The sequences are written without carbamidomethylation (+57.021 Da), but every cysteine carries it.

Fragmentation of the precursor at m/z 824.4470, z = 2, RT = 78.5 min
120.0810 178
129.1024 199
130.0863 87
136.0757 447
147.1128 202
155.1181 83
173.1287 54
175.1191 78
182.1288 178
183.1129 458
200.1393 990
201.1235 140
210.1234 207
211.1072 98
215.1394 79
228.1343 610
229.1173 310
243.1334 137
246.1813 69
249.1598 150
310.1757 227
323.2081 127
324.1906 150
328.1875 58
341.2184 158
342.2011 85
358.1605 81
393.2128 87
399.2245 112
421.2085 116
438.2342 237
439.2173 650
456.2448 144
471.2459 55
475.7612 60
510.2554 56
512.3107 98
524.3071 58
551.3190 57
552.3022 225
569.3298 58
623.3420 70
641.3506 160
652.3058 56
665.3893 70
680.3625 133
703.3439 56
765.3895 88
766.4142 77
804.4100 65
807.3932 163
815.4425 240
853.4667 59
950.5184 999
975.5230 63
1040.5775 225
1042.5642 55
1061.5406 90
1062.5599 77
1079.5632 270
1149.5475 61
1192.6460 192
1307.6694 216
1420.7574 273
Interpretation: QVLDLEPSTLIEYK (prob. 0.99)
Modifications: none
Molecular formula: C75H122N16O25
Error: +1.7 ppm
Backbone bonds with an ion: 11 of 13
Source protein: Eukaryotic translation initiation factor 4E like2 (EIF4E-like2, D7FIH1)
Neutral mass: 1646.879 Da
Annotated peaks:
y1: 147.1128
y2: 310.1757
y3: 439.2173
y4: 552.3022
y5: 665.3893
y7: 853.4667
y8: 950.5184
y8^2+: 475.7612
y9: 1079.5632
y10: 1192.6460
y11: 1307.6694
y12: 1420.7574
b2: 228.1343
b3: 341.2184
b4: 456.2448
b5: 569.3298
y1-H2O: 129.1024
y1-NH3: 130.0863
y3-H2O: 421.2085
b2-H2O: 210.1234
b2-NH3: 211.1072
b3-H2O: 323.2081
b3-NH3: 324.1906
b4-H2O: 438.2342
b5-H2O: 551.3190
b6-H2O: 680.3625
a2: 200.1393
precursor-H2O^2+: 815.4425
LD-CO internal: 201.1235
TL internal: 215.1394
LD internal: 229.1173
LE internal: 243.1334
VLD internal: 328.1875
LDL internal: 342.2011
DLE internal: 358.1605
PSTL internal: 399.2245
LDLE internal: 471.2459
PSTLI internal: 512.3107
PSTLIE internal: 641.3506
imm(Y): 136.0757

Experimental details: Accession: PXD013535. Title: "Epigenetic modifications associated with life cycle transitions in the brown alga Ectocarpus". Material from Ectocarpus siliculosus was analysed. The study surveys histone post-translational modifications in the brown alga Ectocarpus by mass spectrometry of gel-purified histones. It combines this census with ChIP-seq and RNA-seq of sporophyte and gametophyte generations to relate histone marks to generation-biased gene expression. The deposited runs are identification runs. The proteins were cleaved with trypsin. The instrument was Q Exactive HF-X, and the fragmentation method was HCD.